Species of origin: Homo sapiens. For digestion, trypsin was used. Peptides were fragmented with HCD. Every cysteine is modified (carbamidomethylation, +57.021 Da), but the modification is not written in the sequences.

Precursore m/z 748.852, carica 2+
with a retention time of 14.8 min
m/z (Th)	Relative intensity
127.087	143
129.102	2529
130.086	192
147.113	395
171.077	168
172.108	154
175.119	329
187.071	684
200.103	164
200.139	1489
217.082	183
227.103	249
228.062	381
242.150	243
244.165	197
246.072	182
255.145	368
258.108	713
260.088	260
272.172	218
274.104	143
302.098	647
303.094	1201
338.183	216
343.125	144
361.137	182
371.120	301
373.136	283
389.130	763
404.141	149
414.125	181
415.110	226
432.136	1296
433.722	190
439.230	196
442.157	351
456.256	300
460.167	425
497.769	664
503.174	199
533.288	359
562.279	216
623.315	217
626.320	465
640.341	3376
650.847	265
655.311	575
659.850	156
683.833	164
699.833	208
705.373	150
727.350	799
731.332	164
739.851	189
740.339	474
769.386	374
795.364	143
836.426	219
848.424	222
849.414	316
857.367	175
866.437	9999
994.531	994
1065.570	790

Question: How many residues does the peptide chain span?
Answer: The peptide has 14 residues.

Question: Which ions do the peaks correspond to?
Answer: 175.12 y1 +R | 272.17 y2 +P | 456.26 y4 +PS | 640.34 y6 +PS | 769.39 y7 +E | 866.44 y8 +P | 433.72 y8++ | 994.53 y9 +K | 497.77 y9++ | 1065.57 y10 +A | 533.29 y10++ | 626.32 y12++ +GE | 683.83 y13++ +D | 246.07 b2 +[Carbamyl]-SD | 303.09 b3 +G | 432.14 b4 +E | 503.17 b5 +A | 857.37 b8 +KPE | 255.15 y2-NH3 | 439.23 y4-NH3 | 623.32 y6-NH3 | 848.42 y8-H2O | 849.41 y8-NH3 | 228.06 b2-H2O | 414.13 b4-H2O | 404.14 a4 | 739.85 p-H2O++ | 740.34 p-NH3++ | 187.07 int. GE | 200.14 int. AK | 227.10 int. PE | 258.11 int. GEA | 302.10 int. DGE | 373.14 int. DGEA

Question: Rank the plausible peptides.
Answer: [Carbamyl]-SDGEAKPEPSPSPR
Estimated probability: 99%
Also possible: none

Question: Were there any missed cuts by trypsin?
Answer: None were missed.

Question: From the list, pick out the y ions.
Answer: y1, y2, y4, y6, y7, y8, y9, y10, y12 and y13.

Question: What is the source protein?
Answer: DNA (cytosine-5)-methyltransferase 1 (DNMT1, P26358), residues 143 to 156.